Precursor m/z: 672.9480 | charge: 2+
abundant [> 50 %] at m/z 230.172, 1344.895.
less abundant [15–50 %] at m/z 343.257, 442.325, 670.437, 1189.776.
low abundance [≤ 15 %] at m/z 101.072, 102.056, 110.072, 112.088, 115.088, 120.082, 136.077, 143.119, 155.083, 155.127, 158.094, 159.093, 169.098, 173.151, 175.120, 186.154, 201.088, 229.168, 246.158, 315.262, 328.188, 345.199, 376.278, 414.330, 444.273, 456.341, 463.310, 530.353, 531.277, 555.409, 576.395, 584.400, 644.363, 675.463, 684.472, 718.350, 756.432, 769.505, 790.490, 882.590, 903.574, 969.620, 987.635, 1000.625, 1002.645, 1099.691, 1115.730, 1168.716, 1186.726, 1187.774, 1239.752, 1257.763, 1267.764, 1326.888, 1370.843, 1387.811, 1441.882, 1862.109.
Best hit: (tmt)-LVLDVISK(tmt), probability 99%
Modified residues: a TMT 6/10/11-plex tag on the N-terminus and a TMT 6/10/11-plex tag on K8; Chemical formula: C57[13C]8H115N11[15N]2O16; Calculated monoisotopic mass: 1343.8794 Da; Bond coverage: 7 of 7; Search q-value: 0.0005; Source protein: 3-Hydroxyisobutyrate dehydrogenase (H16_B1657, Q0K0N2); Species: Cupriavidus necator; Order not shown by the fragments: none
Identified fragments:
- tag ion, 230.172
- a1, 315.262
- int(VLD), 328.188
- b1, 343.257
- y1, 376.278
- a2, 414.330
- b2, 442.325
- y2, 463.310
- b3, 555.409
- y3, 576.395
- b4, 670.437
- y4, 675.463
- b5, 769.505
- y5, 790.490
- b6, 882.590
- y6, 903.574
- b7, 969.620
- y7, 1002.645
- p, 1344.895

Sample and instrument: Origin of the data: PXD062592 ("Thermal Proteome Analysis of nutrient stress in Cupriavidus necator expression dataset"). The biological source of the sample is Cupriavidus necator H16. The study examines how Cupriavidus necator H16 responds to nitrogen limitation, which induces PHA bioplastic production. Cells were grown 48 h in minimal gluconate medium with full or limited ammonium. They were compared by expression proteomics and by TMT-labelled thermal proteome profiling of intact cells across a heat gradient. Sample details: strain: H16; material: cells. The protease here was trypsin. These spectra were measured on Q Exactive. Processing: isotope clusters collapsed and converted to charge 1; other peaks left as measured.